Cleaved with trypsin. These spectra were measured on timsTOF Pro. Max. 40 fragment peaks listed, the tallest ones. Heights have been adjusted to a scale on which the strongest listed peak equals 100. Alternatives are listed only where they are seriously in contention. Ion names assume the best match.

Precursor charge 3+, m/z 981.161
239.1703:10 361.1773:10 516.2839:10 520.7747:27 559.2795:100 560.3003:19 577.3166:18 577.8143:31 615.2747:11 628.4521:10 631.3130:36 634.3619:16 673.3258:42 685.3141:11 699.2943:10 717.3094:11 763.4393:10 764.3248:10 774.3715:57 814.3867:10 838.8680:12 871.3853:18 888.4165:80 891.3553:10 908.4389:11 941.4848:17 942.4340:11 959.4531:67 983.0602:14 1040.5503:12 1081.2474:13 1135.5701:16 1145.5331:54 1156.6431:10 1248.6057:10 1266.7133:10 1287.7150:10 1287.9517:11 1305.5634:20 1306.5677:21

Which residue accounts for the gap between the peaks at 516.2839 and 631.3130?
A residue mass of 115.0269, that of aspartate (D), matches the observed gap of 115.0291.

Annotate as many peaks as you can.
y5 559.2795
y8 888.4165
y9 959.4531
y7 774.3715
y10 1145.5331
y6 673.3258
b6 631.3130
y11 13C 1306.5677
y11 1305.5634
y8-NH3 871.3853
b9 941.4848
b10 1040.5503
y12^2 717.3094
y9-NH3 942.4340
y3 361.1773
b12 1266.7133
b5 516.2839

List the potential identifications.
ILGMTDPNVVLILEQC[Carbamidomethyl]WANTNPTGER
Reliability: 99%